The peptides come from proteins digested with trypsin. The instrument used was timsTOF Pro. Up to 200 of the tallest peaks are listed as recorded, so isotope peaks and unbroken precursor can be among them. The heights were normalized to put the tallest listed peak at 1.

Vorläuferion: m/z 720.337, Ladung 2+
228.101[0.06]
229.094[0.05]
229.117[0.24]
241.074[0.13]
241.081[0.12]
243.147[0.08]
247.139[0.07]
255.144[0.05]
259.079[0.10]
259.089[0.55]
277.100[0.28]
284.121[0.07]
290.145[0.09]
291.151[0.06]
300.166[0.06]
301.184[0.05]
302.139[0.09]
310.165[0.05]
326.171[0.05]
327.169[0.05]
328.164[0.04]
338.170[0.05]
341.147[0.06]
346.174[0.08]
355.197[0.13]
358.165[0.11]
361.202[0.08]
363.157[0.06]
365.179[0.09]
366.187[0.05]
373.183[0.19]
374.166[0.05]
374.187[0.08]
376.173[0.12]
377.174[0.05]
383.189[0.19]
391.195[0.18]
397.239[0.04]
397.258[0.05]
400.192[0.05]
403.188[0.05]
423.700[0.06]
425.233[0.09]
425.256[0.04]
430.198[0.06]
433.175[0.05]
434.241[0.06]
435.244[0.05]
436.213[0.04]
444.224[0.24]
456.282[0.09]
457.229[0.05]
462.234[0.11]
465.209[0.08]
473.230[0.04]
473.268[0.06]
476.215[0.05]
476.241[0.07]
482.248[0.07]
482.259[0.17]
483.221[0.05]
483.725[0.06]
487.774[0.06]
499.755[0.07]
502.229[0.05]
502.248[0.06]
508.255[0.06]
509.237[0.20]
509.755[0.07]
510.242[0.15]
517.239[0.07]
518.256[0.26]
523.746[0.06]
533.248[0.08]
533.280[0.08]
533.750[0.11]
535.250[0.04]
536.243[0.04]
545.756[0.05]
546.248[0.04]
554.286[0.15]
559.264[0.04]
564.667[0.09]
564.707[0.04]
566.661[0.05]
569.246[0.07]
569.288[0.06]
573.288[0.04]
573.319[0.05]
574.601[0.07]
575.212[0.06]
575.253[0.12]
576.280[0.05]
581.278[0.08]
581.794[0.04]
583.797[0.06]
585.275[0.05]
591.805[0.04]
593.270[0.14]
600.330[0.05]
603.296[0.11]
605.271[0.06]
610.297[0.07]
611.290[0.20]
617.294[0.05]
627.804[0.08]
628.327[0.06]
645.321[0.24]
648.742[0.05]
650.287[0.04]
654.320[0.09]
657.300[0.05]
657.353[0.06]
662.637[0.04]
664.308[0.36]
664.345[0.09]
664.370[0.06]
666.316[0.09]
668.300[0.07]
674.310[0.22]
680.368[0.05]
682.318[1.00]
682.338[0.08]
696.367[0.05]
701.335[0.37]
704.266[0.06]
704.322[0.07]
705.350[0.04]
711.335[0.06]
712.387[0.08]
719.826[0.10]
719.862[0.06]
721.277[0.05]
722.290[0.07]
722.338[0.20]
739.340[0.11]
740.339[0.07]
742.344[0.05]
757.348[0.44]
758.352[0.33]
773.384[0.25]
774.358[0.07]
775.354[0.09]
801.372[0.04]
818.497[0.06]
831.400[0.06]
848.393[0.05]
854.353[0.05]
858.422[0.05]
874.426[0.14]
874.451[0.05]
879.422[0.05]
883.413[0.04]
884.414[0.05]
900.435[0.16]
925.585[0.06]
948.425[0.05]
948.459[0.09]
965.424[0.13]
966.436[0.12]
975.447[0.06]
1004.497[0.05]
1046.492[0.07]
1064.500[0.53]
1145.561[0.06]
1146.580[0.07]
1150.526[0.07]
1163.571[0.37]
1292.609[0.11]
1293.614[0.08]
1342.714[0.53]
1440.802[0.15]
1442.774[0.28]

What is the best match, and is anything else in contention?
AFATAGYGPEVVEE - 99%

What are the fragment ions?
259.089	y2-18
277.100	y2
284.121	internal GPE
290.145	b3
326.171	internal PEV
358.165	y3-18
373.183	b4-18
374.187	b4-18 iso1
376.173	y3
377.174	y3 iso1
383.189	internal GPEV
391.195	b4
434.241	a5
444.224	b5-18
457.229	y4-18
462.234	b5
654.320	a7
664.308	b7-18
682.318	b7
701.335	y6
711.335	precursor-18(2+)
739.340	b8
740.339	b8 iso1
965.424	b10
966.436	b10 iso1
1046.492	b11-18
1064.500	b11
1145.561	b12-18
1150.526	y11
1163.571	b12
1292.609	b13
1293.614	b13 iso1

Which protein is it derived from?
Aspartate--tRNA(Asp/Asn) ligase (aspS, Q9A734), residues 519 to 532.